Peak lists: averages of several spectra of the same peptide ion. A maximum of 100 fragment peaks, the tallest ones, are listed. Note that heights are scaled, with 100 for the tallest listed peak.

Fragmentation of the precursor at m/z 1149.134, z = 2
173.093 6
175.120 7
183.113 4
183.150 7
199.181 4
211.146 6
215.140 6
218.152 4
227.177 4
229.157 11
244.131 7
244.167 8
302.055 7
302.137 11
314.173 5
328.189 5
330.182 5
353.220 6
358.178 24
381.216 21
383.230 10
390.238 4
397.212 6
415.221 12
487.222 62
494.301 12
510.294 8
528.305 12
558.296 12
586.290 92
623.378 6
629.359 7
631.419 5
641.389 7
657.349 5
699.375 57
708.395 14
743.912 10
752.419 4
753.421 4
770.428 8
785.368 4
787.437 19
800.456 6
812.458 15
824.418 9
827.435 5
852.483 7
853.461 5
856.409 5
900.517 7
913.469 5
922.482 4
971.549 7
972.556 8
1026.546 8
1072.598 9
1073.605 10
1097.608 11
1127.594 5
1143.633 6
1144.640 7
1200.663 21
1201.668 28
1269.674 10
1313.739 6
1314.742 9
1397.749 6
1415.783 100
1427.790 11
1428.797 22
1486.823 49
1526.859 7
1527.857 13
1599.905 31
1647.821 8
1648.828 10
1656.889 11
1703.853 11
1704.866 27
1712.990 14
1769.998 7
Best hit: TAELLLEVN[Deamidated]LGATAIGTGLNTPK - confident, 99%
PTMs: deamidation on N9
Elemental formula: C101H173N25O35
Monoisotopic mass: 2296.2526 Da
Explained intensity: 29%
Backbone bonds with an ion: 16 of 22
Species: Escherichia coli
Order taken from the database: T1-A2, G16-T17, G18-T21, P22-K23
Annotation:
  1201.668 y(13) isotope
  1428.797 y(15)
  1200.663 y(13)
  787.437 y(8)
  1527.857 y(16)
  528.305 b(5)
  415.221 b(4)
  1656.889 y(17)
  1097.608 b(10)
  302.137 b(3)
  1073.605 y(11) isotope
  1314.742 y(14) isotope
  1072.598 y(11)
  510.294 b(5)-H2O
  770.428 b(7)
  972.556 y(10) isotope
  244.167 y(2)
  900.517 y(9)
  1144.640 y(12) isotope
  1769.998 y(18)
  971.549 y(10)
  641.389 b(6)
  629.359 y(6)
  244.131 ATA internal
  1397.749 b(14)
  623.378 b(6)-H2O
  397.212 b(4)-H2O
  1143.633 y(12)
  1313.739 y(14)
  173.093 b(2)
  328.189 y(3)-NH3
  314.173 AEL internal
  752.419 b(7)-H2O

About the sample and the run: Material from Escherichia coli was analysed. Ions fragmented via HCD.